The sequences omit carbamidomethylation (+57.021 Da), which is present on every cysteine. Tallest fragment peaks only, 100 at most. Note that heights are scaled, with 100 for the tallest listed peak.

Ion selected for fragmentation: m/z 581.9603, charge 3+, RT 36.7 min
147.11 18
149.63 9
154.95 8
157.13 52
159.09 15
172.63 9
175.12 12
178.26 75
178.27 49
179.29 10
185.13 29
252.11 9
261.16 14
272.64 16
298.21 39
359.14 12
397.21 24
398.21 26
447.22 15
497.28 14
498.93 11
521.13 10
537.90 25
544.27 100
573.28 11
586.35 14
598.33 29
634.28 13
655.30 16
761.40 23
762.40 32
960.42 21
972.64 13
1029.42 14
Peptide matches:
* ALLVTASQCQQPADNK: 0.90
Modified residues: only the fixed ones
Elemental formula: C72H122N22O26S
Theoretical neutral mass: 1742.8621 Da
Mass error: -1.8 ppm
Bond coverage: 7 of 15
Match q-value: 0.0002
Interpreted peaks: 147.11 (y1 +K), 261.16 (y2 +N), 447.22 (y4 +AD), 544.27 (y5 +P), 272.64 (y5++), 960.42 (y8 +CQQ), 185.13 (b2 +AL), 298.21 (b3 +L), 655.30 (y6-NH3), 157.13 (a2)
Apparently also in the isolation window: LPCTFNSCYTVNHK, 3+, precursor 580.93. Ions: 398.21 (y3), 497.28 (y4), 598.33 (y5), 761.40 (y6)

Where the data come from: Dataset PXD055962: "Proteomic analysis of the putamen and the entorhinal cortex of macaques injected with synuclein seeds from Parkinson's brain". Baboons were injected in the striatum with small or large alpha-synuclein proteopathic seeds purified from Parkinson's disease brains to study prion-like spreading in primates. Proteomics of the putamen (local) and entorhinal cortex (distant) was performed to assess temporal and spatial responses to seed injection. Putamen and entorhinal cortex patches lysed in RIPA; 5 µg protein short SDS-PAGE, in-gel trypsin digestion, peptide extraction; label-free LC-MS/MS on Orbitrap Fusion Lumos. Recorded for this sample: organism: Papio (baboon). Digest: trypsin. Setup: Orbitrap Fusion Lumos, HCD.